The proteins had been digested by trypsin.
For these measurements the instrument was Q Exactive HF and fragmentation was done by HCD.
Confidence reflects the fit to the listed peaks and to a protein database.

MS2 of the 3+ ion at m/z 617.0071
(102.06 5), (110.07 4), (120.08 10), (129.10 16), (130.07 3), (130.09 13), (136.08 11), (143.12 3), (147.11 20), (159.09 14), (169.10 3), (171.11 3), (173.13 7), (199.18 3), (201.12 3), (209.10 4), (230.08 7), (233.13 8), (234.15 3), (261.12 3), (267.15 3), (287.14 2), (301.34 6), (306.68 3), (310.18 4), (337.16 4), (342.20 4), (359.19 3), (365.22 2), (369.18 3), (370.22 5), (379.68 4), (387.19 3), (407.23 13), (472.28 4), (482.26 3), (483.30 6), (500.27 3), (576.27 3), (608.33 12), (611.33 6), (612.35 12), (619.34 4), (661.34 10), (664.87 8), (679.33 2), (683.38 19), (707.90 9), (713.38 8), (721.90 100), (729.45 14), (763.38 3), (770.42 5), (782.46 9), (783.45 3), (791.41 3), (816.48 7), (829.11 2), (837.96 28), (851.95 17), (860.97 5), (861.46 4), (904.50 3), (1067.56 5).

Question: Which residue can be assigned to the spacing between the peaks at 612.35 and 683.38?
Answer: Here the gap is 71.03, a match for alanine (A) with its residue mass of 71.04.

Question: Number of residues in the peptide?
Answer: 15 residues in total.

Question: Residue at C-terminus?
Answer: Lysine, symbol K.

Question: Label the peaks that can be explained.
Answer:
mz,ion
147.11,y1
310.18,y2
407.23,y3
904.50,y7
1067.56,y8
619.34,y10^2
370.22,b3
483.30,b4
612.35,b5
306.68,b5^2
683.38,b6
342.20,b6^2
782.46,b7
608.33,b10^2
664.87,b11^2
721.90,b12^2
770.42,b13^2
851.95,b14^2
129.10,y1-H2O
130.09,y1-NH3
837.96,y14-H2O^2
713.38,b12-NH3^2
611.33,p-NH3^3
143.12,int(AV-CO)
171.11,int(AV)
233.13,int(PY-CO)
261.12,int(PY)
102.06,immonium E
136.08,immonium Y

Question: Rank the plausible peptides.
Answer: {"RNVIEAVYNRLNPYK": "99%"}

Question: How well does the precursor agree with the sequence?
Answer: The calculated m/z equals 617.0075; accordingly, the error equals -0.6 ppm.

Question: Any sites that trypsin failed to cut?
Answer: Yes, 2; the enzyme did not cut after R1 and R10.

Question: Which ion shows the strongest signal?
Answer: The peak at m/z 721.90 comes from b12^2, that is, the first 12 residues (RNVIEAVYNRLN), charge 2+.